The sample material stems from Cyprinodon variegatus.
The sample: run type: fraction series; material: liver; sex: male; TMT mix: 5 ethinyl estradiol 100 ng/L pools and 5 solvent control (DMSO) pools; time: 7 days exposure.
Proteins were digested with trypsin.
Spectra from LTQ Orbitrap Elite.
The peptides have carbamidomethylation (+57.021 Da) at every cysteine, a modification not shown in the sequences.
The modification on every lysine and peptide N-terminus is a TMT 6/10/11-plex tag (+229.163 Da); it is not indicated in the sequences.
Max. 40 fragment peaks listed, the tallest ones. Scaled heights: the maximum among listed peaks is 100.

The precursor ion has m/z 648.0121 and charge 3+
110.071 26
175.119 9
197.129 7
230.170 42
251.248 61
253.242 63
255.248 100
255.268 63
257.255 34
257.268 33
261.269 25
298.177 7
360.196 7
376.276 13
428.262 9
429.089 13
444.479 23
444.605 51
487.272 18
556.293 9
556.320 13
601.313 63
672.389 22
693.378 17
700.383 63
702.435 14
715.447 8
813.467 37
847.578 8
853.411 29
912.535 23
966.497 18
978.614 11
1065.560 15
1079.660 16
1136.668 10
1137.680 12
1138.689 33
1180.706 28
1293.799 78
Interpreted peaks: 110.071 -> H immonium; 175.119 -> y(1); 230.170 -> intact tag; 428.262 -> y(4)-CH4SO; 487.272 -> b(2); 556.320 -> y(5)-CH4SO; 601.313 -> b(3); 672.389 -> a(4); 693.378 -> y(6)-CH4SO; 700.383 -> b(4); 813.467 -> b(5); 853.411 -> y(7)-CH4SO; 912.535 -> b(6); 966.497 -> y(8)-CH4SO; 1065.560 -> y(9)-CH4SO
Likeliest peptide: QENVLVICHQAVM[Oxidation]R (prob. 90%)
Mods: oxidation on M13 | Elemental formula: C79[13C]4H141N24[15N]O24S2 | Bonds covered: 6 of 13 | Order taken from the database: Q1-E2, I7-M13